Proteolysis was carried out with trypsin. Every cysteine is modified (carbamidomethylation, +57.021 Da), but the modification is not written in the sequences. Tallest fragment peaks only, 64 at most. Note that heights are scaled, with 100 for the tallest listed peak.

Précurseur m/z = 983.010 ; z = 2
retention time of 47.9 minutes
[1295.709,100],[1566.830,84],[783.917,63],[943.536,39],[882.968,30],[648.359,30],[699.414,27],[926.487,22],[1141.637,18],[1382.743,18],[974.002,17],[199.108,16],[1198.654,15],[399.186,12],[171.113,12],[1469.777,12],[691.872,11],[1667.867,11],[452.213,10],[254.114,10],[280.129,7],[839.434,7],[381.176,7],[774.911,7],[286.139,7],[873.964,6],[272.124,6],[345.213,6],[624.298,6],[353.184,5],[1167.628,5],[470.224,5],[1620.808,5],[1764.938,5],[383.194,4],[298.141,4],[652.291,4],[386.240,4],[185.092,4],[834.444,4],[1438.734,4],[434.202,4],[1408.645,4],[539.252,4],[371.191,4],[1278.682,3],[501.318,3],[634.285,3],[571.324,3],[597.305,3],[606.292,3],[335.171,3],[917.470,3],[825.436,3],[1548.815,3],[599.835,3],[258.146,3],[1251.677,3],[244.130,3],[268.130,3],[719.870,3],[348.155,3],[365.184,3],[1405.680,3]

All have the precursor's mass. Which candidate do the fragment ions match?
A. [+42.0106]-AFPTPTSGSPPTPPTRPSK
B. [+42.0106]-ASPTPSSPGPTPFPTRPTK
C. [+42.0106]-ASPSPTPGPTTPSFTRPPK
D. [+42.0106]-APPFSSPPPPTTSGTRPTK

Choice B, [+42.0106]-ASPTPSSPGPTPFPTRPTK.

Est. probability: 99%
Fragment assignments: {"internal-PT-28": 171.11, "internal-SP": 185.09, "internal-PT": 199.11, "internal-PSS-18": 254.11, "internal-SPT-18": 268.13, "internal-PSS": 272.12, "b3-18": 280.13, "internal-SPT": 286.14, "b3": 298.14, "y3": 345.21, "internal-PGPT": 353.18, "a4": 371.19, "b4-18": 381.18, "internal-SPTP": 383.19, "b4": 399.19, "internal-PTPSS": 470.22, "y4": 501.32, "y10^2": 571.32, "internal-PGPTPF": 597.31, "y11^2": 599.84, "y12^2": 648.36, "b7-18": 652.29, "y13^2": 691.87, "y6": 699.41, "y15-18^2": 774.91, "y15^2": 783.92, "y16-18^2": 825.44, "y16^2": 834.44, "y17-18^2": 873.96, "y17^2": 882.97, "y18-18^2": 917.47, "y18^2": 926.49, "y8": 943.54, "p-18^2": 974.00, "y10": 1141.64, "y11": 1198.65, "y12-17": 1278.68, "y12": 1295.71, "y13": 1382.74, "y14": 1469.78, "y15-18": 1548.82, "y15": 1566.83, "b16": 1620.81, "y16": 1667.87, "y17": 1764.94}